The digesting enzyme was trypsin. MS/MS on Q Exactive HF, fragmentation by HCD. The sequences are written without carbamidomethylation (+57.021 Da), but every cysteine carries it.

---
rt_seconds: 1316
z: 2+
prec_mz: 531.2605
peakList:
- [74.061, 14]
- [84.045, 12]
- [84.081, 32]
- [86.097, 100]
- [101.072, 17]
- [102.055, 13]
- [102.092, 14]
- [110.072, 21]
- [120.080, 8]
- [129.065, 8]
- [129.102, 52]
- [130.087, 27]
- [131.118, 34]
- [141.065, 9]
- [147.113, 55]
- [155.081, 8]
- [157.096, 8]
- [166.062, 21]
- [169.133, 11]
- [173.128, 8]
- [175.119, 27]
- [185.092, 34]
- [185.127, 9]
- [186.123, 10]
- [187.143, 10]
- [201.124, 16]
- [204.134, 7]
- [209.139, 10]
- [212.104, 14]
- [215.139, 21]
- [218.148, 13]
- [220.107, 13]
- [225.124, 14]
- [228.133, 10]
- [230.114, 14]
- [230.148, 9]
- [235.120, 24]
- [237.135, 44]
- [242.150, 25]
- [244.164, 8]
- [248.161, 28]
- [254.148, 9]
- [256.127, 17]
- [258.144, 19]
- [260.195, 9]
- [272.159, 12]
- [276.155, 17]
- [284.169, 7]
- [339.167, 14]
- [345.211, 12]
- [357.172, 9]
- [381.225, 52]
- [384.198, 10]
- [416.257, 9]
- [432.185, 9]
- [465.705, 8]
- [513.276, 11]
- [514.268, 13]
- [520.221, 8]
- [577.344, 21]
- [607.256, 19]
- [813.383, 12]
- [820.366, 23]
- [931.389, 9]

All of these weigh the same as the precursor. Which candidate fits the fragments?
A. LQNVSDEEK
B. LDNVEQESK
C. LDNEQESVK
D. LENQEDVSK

Pick A, LQNVSDEEK.

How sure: near certain, 99%
What each peak is:
84.045 → E-H2O immonium
84.081 → K-NH3 immonium
86.097 → L/I immonium
101.072 → Q immonium
102.055 → E immonium
129.102 → y1-H2O
130.087 → y1-NH3
147.113 → y1
225.124 → b2-NH3
242.150 → b2
258.144 → y2-H2O
276.155 → y2
339.167 → b3-NH3
520.221 → y4
607.256 → y5
820.366 → y7